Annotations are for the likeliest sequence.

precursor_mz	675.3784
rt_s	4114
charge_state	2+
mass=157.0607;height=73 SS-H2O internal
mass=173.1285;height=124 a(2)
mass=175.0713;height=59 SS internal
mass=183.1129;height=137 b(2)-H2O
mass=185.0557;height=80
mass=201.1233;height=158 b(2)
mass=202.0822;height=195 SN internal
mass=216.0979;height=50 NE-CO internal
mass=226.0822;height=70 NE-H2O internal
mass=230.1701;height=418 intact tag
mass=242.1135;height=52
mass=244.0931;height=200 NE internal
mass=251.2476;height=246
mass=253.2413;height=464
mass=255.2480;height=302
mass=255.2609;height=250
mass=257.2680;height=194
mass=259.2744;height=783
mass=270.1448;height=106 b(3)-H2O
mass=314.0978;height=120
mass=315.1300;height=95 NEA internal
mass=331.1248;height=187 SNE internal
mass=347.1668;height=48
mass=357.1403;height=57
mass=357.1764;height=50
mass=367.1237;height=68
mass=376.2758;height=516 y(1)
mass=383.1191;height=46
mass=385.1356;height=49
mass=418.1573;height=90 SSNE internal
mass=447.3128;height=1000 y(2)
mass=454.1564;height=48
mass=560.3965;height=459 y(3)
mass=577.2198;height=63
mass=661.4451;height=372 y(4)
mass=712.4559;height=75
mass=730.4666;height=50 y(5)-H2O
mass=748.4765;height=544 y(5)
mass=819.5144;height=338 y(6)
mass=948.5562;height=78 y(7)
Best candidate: LSSNEASTIAK[+229.1629]
Conf.: very strong
Modified residues: a TMT 6/10/11-plex tag on K11
Error: +1.6 ppm
Matched intensity: 64%
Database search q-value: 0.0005
Measured neutral mass: 1348.742 Da
Residues whose order the peaks leave open: L1-S2, S3-N4

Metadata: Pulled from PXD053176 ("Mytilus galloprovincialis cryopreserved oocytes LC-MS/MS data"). The sample was sourced from Mytilus galloprovincialis. Conditions of this sample: material: oocytes; multiplexed conditions: seawater control, DMSO 1.5 M, ethylene glycol 1.5 M, each cryoprotectant with flash freezing or monitored slow freezing; fraction: 2. Digestion of the proteins employed trypsin. Measured on LTQ Orbitrap Elite.